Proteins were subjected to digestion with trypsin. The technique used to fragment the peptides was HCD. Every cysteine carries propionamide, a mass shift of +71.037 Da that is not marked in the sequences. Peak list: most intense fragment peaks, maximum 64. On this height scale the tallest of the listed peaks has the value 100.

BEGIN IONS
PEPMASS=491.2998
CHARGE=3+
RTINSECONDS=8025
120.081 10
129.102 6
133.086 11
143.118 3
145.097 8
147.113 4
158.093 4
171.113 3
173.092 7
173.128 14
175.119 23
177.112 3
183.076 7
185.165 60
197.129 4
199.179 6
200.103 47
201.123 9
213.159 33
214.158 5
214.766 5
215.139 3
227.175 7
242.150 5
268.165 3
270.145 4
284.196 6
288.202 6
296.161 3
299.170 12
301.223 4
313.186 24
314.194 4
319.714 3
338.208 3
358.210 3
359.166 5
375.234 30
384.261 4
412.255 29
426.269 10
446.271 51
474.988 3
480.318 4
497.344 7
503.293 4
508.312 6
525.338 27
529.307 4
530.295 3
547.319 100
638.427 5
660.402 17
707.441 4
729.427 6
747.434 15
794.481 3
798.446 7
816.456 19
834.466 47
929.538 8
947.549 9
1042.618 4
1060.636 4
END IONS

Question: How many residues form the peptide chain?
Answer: Its length is 14 residues.

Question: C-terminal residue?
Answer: Arginine, i.e. R.

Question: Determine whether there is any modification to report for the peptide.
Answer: Negative.

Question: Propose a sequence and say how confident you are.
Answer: LVAQIISSLTASLR
Confidence: 99%

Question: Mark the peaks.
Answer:
- 547.32: y5
- 185.17: a2
- 446.27: y4
- 834.47: y8
- 200.10: int(AQ)
- 213.16: b2
- 375.23: y3
- 412.26: b4
- 525.34: b5
- 313.19: int(AQI)
- 175.12: y1
- 816.46: y8-H2O
- 660.40: y6
- 747.43: y7
- 173.13: int(IS-CO)
- 299.17: int(VAQ)
- 426.27: int(AQII)
- 201.12: int(IS)
- 947.55: y9
- 929.54: y9-H2O
- 145.10: int(TA-CO)
- 497.34: a5
- 173.09: int(TA)
- 227.18: int(II)
- 199.18: int(II-CO)
- 508.31: b5-NH3
- 729.43: y7-H2O
- 288.20: y2
- 284.20: b3
- 638.43: b6
- 242.15: int(QI)
- 158.09: y1-NH3
- 707.44: b7-H2O
- 197.13: int(LT-H2O)
- 1042.62: y10-H2O
- 384.26: a4
- 1060.64: y10
- 529.31: y5-H2O
- 358.21: y3-NH3
- 530.30: y5-NH3
- 171.11: int(VA)
- 794.48: b8-H2O
- 215.14: int(LT)
- 143.12: int(VA-CO)

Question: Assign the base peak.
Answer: Peak at m/z 547.319, assigned y5: the last 5 residues (TASLR), charge 1+.

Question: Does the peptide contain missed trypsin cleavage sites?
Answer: No site was missed.

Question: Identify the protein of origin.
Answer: Tubulin alpha chain (PANT1444_LOCUS2143, A0A7S0E048, Phaeocystis antarctica), residues 230 to 243.

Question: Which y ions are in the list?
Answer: y1, y2, y3, y4, y5, y6, y7, y8, y9 and y10.